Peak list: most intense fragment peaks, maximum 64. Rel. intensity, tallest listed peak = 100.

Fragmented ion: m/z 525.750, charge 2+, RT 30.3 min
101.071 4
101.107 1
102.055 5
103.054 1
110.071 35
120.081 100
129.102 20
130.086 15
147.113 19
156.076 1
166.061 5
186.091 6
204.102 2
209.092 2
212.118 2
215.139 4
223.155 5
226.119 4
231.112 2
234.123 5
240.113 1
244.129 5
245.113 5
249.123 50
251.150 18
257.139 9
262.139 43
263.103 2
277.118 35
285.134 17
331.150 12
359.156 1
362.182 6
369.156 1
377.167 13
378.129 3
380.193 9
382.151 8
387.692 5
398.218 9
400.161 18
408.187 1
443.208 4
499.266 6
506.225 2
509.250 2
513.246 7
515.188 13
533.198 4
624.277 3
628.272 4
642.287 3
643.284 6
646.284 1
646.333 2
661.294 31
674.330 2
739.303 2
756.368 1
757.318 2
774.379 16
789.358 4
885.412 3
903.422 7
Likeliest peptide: FEIHFDDK
Probability correct: 99%
Modified residues: none
Calculated monoisotopic mass: 1049.4818 Da
Organism: Homo sapiens
Precursor neutral mass: 1049.485 Da
Order not fixed by the main ion series: H4-F5
Fragment ions: 101.107 is imm K, 102.055 is imm E, 110.071 is imm H, 120.081 is imm F, 129.102 is y1-H2O+, 130.086 is y1-NH3+, 147.113 is y1+, 223.155 is int. IH-CO, 244.129 is y2-H2O+, 245.113 is y2-NH3+, 249.123 is a2+, 251.150 is int. IH, 257.139 is int. HF-CO, 262.139 is y2+, 263.103 is int. FD, 277.118 is b2+, 285.134 is int. HF, 331.150 is y5++, 359.156 is y3-H2O+, 362.182 is int. EIH-H2O, 377.167 is y3+, 378.129 is int. FDD, 380.193 is int. EIH, 387.692 is y6++, 398.218 is int. IHF, 400.161 is int. HFD, 443.208 is y7-H2O++, 506.225 is y4-H2O+, 509.250 is b4-H2O+, 513.246 is int. IHFD, 515.188 is int. HFDD, 643.284 is y5-H2O+, 646.333 is a5+, 661.294 is y5+, 674.330 is b5+, 756.368 is y6-H2O+, 774.379 is y6+, 789.358 is b6+, 885.412 is y7-H2O+, 903.422 is y7+

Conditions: In terms of species, the sample is from Homo sapiens. Sample conditions: clinical group: histologically normal; time: adult; material: heart; extract: basic reversed-phase peptide fractionation; method: basic reversed-phase fractionation, LTQ Orbitrap Velos; fraction: 01. Peptides were generated by digestion with trypsin. Fragmented using HCD.